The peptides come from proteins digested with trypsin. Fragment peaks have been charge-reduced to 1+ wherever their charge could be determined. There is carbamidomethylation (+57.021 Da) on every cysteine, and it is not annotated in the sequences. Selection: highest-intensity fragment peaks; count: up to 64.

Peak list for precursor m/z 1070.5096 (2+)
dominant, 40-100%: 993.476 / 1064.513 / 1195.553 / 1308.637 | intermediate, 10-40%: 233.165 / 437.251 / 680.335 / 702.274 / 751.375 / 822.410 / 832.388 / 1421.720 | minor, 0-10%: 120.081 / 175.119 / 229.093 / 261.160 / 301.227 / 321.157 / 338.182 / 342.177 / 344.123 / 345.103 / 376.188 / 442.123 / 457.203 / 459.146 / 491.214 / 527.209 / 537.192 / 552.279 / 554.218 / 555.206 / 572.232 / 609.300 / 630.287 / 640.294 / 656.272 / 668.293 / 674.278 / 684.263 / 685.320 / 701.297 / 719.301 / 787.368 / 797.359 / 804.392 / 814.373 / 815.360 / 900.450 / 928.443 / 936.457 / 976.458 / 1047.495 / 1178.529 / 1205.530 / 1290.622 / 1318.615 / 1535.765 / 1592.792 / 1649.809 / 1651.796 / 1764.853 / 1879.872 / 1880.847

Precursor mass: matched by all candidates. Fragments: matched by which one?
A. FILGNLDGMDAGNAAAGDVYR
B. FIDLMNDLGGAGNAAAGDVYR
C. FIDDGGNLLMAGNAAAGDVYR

C
Per candidate, the matched b and y ions number 14 for A, 16 for B and 24 for C.

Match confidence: 0.99
Labelled peaks: 1195.553 (y_12) | 1064.513 (y_11) | 1308.637 (y_13) | 993.476 (y_10) | 1421.720 (y_14) | 437.251 (y_3) | 751.375 (y_7) | 680.335 (y_6) | 233.165 (a_2) | 702.274 (b_7-NH3) | 822.410 (y_8) | 832.388 (b_8) | 1649.809 (y_17) | 936.457 (y_9) | 609.300 (y_5) | 1535.765 (y_15) | 815.360 (b_8-NH3) | 1592.792 (y_16) | 120.081 (F immonium) | 719.301 (b_7) | 175.119 (y_1) | 1178.529 (y_12-NH3) | 1879.872 (y_19) | 338.182 (y_2) | 261.160 (b_2) | 1047.495 (y_11-NH3) | 1318.615 (b_13) | 814.373 (b_8-H2O) | 804.392 (a_8) | 376.188 (b_3) | 342.177 (GGNL internal) | 552.279 (y_4) | 1290.622 (y_13-H2O) | 928.443 (b_9-NH3) | 701.297 (b_7-H2O) | 976.458 (y_10-NH3) | 345.103 (DDGG internal) | 321.157 (y_2-NH3) | 491.214 (b_4) | 229.093 (GGN internal) | 344.123 (DGGN internal)